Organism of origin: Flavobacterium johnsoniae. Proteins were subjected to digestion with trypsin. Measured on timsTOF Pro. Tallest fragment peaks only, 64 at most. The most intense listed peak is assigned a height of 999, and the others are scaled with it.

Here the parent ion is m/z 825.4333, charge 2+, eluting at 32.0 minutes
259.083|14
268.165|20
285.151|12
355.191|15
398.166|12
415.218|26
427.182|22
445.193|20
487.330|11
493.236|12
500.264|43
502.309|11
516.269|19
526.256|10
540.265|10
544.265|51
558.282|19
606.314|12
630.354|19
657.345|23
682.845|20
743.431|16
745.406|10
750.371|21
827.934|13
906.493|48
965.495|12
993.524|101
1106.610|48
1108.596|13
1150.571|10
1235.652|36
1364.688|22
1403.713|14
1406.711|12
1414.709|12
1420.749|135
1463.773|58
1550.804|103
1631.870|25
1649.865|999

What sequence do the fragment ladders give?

Neutral mass 1648.852 Da (precursor m/z 825.4333, 2+).

For the y series, read from the C-terminus and start from water plus a proton (19.018):
y 630.354: +611.336 = a gap of unknown composition
y 743.431: +113.077 = L/I
y 906.493: +163.062 = Y
y 993.524: +87.031 = S
y 1106.610: +113.086 = L/I
y 1235.652: +129.042 = E
y 1364.688: +129.036 = E
y 1463.773: +99.085 = V
y 1550.804: +87.031 = S
Interval from the last y ion to the full peptide (MH+): 99.06 = V

Series: b; read from: N-terminus; start: a proton (1.007):
b 415.218: +414.211 = a gap of unknown composition
b 544.265: +129.047 = E
b 657.345: +113.080 = L/I
b 1406.711: +749.366 = a gap of unknown composition
From the last b ion to the whole peptide (MH+, less water): 225.14 = perhaps K + P (order unknown)

Given the precursor mass, the b ion at 1406.711 and the y ion at 630.354 break bonds that are 386.20 apart: a gap of unknown composition

Sequence with mass gaps: VSVEELSYL[386.20 Da][225.14 Da]. L is written for L/I.

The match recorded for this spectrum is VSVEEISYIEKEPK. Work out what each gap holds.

EKE accounts for the 386.20 gap (calc. 386.180).
PK accounts for the 225.14 gap (calc. 225.148).
Its calculated mass is 1648.856 Da, and the precursor gives 1648.852.

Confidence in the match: very strong
What each peak is: b3-H2O 268.165; y3-H2O 355.191; b4 415.218; SVEE internal 445.193; a5 516.269; b5-H2O 526.256; b5 544.265; y5 630.354; b6 657.345; y11++ 682.845; y6 743.431; y7 906.493; y8 993.524; y9 1106.610; y10 1235.652; y11 1364.688; b12 1406.711; y12 1463.773; y13 1550.804; precursor 1649.865